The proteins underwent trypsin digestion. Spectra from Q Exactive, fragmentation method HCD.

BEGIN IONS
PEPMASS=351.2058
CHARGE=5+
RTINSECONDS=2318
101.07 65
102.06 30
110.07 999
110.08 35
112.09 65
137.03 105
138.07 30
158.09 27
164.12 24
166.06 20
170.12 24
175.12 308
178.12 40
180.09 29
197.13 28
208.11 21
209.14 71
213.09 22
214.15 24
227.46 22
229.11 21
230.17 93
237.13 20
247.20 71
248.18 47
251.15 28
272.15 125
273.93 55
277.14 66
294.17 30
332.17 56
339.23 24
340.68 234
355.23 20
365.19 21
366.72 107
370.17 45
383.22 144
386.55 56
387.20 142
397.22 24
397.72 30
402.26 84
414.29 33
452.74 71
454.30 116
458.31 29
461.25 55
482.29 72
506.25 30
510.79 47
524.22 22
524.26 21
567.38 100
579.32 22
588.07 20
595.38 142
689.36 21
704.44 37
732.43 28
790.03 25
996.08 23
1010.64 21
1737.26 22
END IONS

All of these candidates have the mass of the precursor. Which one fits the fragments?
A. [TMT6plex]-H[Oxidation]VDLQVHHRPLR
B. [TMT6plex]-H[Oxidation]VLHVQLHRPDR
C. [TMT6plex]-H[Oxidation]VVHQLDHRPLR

B, i.e. [TMT6plex]-H[Oxidation]VLHVQLHRPDR. Matching b and y ions: 3 for A, 15 for B and 4 for C.

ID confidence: very likely
Peak identities: 101.07 -> imm Q | 110.07 -> imm H | 112.09 -> imm R-NH3 | 158.09 -> y1-NH3 | 175.12 -> y1 | 209.14 -> int HV-CO | 213.09 -> int PD | 227.46 -> y5+++ | 230.17 -> tag ion | 237.13 -> int HV | 251.15 -> int LH | 272.15 -> y4++ | 294.17 -> int HR | 332.17 -> y5-NH3++ | 340.68 -> y5++ | 355.23 -> a1 | 365.19 -> int HVQ | 366.72 -> b4++ | 370.17 -> y3-NH3 | 383.22 -> b1 | 386.55 -> y9+++ | 387.20 -> y3 | 397.22 -> y6++ | 452.74 -> y7-NH3++ | 454.30 -> a2 | 461.25 -> y7++ | 482.29 -> b2 | 506.25 -> int HRPD | 510.79 -> y8++ | 567.38 -> a3 | 579.32 -> y9++ | 595.38 -> b3 | 704.44 -> a4 | 732.43 -> b4